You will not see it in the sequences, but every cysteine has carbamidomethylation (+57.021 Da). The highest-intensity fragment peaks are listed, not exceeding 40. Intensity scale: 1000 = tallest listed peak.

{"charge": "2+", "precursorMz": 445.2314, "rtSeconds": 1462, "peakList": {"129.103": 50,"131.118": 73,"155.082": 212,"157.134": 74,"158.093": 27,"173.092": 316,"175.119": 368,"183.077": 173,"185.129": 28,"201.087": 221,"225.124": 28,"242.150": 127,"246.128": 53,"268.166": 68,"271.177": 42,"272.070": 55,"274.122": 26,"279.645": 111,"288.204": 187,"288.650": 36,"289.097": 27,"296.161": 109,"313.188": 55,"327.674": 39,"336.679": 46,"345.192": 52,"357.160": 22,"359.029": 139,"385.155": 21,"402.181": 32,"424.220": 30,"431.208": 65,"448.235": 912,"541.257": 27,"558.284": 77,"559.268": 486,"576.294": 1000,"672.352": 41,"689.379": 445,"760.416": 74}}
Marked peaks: 175.119: y1; 288.204: y2; 448.235: y3; 576.294: y4; 288.650: y4++; 689.379: y5; 345.192: y5++; 760.416: y6; 201.087: b2; 158.093: y1-NH3; 271.177: y2-NH3; 431.208: y3-NH3; 558.284: y4-H2O; 559.268: y4-NH3; 672.352: y5-NH3; 336.679: y5-NH3++; 183.077: b2-H2O; 296.161: b3-H2O; 424.220: b4-H2O; 173.092: a2; 157.134: int AL-CO; 185.129: int AL; 242.150: int LQ; 246.128: int CI-CO; 274.122: int CI; 289.097: int QC; 313.188: int ALQ; 402.181: int LQC
Leading candidate: EALQCIR
Conf.: firm, 99%
PTMs: only the fixed ones
Explained intensity: 86%
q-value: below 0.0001
Taxon: Sulfurospirillum multivorans

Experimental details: Species in the dataset: Sulfurospirillum multivorans and Sulfurospirillum cavolei NBRC 109482. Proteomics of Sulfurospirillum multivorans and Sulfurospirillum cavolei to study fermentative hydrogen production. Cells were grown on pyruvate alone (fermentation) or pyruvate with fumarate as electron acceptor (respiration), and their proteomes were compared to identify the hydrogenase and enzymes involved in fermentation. Experimental condition: material: cells; extract: crude extract, short SDS gel cleanup. The digest was prepared with trypsin. The spectra come from Orbitrap Fusion, and fragmentation was by HCD.